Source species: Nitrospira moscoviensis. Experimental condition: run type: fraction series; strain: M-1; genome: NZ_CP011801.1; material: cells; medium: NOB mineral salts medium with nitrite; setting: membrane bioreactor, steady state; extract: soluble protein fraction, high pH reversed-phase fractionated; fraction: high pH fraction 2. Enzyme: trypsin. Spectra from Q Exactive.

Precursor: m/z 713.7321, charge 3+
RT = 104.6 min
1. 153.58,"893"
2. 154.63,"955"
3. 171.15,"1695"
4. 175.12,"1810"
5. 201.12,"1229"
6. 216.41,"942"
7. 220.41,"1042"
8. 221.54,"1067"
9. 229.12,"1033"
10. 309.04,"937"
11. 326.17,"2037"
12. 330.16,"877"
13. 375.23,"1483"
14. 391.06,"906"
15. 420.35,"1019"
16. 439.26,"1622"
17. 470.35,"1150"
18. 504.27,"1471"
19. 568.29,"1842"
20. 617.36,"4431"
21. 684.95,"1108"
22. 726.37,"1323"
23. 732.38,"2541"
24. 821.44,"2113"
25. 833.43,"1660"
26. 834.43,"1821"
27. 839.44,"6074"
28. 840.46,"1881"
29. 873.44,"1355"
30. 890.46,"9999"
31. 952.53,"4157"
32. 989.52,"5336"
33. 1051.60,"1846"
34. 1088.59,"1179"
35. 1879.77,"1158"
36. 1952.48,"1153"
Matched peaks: 175.12 is y1, 375.23 is y3, 504.27 is y4, 617.36 is y5, 732.38 is y6, 833.43 is y7, 890.46 is y8, 989.52 is y9, 1088.59 is y10, 439.26 is b4, 839.44 is b8, 952.53 is b9, 1051.60 is b10, 873.44 is y8-NH3, 821.44 is b8-H2O, 201.12 is int(VT), 229.12 is int(EV), 326.17 is int(PEV), 330.16 is int(LES), 568.29 is int(PEVLE)
Rank 1: IPEVLESALVVVGTDLEVTR, 0.99
Modified residues: none
Formula: C95H163N23O32
Precursor mass error: -4.2 ppm
Bonds covered: 12 of 19
Species: Nitrospira moscoviensis
Neutral mass: 2138.174 Da
Order not shown by the fragments: I1-V4, L5-A8, V18-T19